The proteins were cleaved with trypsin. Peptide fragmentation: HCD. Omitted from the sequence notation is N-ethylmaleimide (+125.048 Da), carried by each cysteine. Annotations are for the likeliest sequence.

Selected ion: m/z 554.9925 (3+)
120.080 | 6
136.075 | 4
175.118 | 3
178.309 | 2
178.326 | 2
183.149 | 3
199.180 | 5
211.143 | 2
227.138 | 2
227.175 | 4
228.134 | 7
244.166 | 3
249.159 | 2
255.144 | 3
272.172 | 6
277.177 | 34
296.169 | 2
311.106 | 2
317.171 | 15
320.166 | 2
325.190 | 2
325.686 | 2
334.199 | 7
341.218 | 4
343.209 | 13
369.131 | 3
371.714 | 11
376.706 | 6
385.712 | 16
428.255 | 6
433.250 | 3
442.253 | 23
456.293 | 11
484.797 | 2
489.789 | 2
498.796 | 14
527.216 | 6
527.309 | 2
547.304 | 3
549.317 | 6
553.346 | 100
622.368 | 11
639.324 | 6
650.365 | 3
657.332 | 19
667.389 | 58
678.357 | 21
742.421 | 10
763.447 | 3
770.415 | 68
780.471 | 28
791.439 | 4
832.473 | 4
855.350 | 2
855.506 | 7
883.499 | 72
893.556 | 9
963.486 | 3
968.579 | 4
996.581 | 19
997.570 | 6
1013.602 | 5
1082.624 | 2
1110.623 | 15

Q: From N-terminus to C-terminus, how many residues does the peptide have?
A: 16 residues long.

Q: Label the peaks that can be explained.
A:
175.118,y(1)
272.172,y(2)
343.209,y(3)
456.293,y(4)
553.346,y(5)
277.177,y(5)++
667.389,y(6)
334.199,y(6)++
780.471,y(7)
893.556,y(8)
657.332,b(7)
770.415,b(8)
385.712,b(8)++
883.499,b(9)
442.253,b(9)++
996.581,b(10)
498.796,b(10)++
1110.623,b(11)
255.144,y(2)-NH3
650.365,y(6)-NH3
325.686,y(6)-NH3++
763.447,y(7)-NH3
639.324,b(7)-H2O
320.166,b(7)-H2O++
376.706,b(8)-H2O++
433.250,b(9)-H2O++
489.789,b(10)-H2O++
547.304,b(11)-NH3++
742.421,a(8)
855.506,a(9)
1082.624,a(11)
549.317,prec-NH3+++
183.149,int(PL-CO)
199.180,int(IL-CO)
211.143,int(PL)
227.175,int(IL)
228.134,int(LN)
341.218,int(LLN)

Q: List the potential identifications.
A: TARPGSSILLNPLAPR [very strong]